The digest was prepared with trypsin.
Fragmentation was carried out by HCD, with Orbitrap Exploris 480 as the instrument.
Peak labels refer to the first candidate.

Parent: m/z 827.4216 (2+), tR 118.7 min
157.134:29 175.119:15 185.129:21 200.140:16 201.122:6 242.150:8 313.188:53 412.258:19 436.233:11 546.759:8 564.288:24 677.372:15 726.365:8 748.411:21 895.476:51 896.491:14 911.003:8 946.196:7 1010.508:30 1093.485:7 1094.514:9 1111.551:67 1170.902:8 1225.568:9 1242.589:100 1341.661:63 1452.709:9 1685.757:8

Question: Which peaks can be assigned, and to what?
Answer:
* 175.119 = y1 +R
* 436.233 = y3 +FN
* 564.288 = y4 +Q
* 677.372 = y5 +I
* 748.411 = y6 +A
* 895.476 = y7 +F
* 1010.508 = y8 +D
* 1111.551 = y9 +T
* 1242.589 = y10 +M
* 1341.661 = y11 +V
* 185.129 = b2 +AL
* 313.188 = b3 +Q
* 412.258 = b4 +V
* 1094.514 = y9-NH3
* 1225.568 = y10-NH3
* 1452.709 = y12-NH3
* 726.365 = y12-H2O(2+)
* 157.134 = a2
* 242.150 = internal LQ

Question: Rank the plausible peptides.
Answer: ALQVMTDFAIQFNR 0.99

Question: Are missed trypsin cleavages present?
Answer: No missed sites.

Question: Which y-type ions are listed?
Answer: y1, y3, y4, y5, y6, y7, y8, y9, y10 and y11.

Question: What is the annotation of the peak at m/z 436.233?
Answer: m/z: 436.233 | Ion: y3 | Description: the last 3 residues (FNR), charge 1+

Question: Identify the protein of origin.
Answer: AP-1 complex subunit beta-1 (Ap1b1, O35643), residues 752 to 765.